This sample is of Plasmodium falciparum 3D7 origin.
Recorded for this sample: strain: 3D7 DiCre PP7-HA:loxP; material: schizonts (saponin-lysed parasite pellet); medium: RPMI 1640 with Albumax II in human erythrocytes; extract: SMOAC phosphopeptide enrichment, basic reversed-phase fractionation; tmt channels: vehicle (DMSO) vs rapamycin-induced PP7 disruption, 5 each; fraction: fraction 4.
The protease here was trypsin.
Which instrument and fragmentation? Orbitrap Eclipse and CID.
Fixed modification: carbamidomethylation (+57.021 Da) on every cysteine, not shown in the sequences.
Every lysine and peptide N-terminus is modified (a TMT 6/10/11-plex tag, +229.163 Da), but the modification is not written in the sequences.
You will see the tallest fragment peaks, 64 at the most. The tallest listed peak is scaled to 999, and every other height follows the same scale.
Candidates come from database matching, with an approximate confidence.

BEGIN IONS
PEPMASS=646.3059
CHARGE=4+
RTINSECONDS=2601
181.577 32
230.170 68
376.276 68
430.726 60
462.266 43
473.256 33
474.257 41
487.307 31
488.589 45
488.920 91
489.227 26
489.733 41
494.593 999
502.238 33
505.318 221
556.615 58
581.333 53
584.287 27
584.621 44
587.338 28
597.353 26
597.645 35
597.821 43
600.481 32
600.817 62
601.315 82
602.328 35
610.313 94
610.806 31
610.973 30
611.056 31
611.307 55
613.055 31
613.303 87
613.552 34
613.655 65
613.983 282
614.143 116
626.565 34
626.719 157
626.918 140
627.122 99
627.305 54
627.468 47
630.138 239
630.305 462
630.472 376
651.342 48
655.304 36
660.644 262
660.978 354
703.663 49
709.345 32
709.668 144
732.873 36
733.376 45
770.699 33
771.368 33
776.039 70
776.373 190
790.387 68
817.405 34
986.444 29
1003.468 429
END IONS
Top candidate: ENQFS[Phospho]ADYTNRGRNDEK
P(correct): 85%
Also possible: none found
Elemental formula: C99[13C]8H167N30[15N]2O40P; Precursor error: -0.7 ppm; Explained intensity: 35%; Bond coverage: 7 of 16; From protein: RNA-binding protein, putative (PF3D7_1004400, Q8IJZ3); Observed mass: 2581.194 Da; Order not fixed by the main ion series: E1-N2, F4-S5, A6-D7, Y8-R11, G12-D15
Interpreted peaks: 494.593 [y10(3+)], 1003.468 [b7-H3PO4], 505.318 [y2], 601.315 [b3], 790.387 [y11-NH3(2+)], 230.170 [intact tag], 376.276 [y1], 600.817 [y8-NH3(2+)], 556.615 [y12(3+)], 651.342 [y9-NH3(2+)], 733.376 [y10-NH3(2+) isotope], 474.257 [y6(2+)], 732.873 [y10-NH3(2+)], 817.405 [b5-H3PO4], 473.256 [b2], 487.307 [y2-H2O], 584.287 [b3-NH3]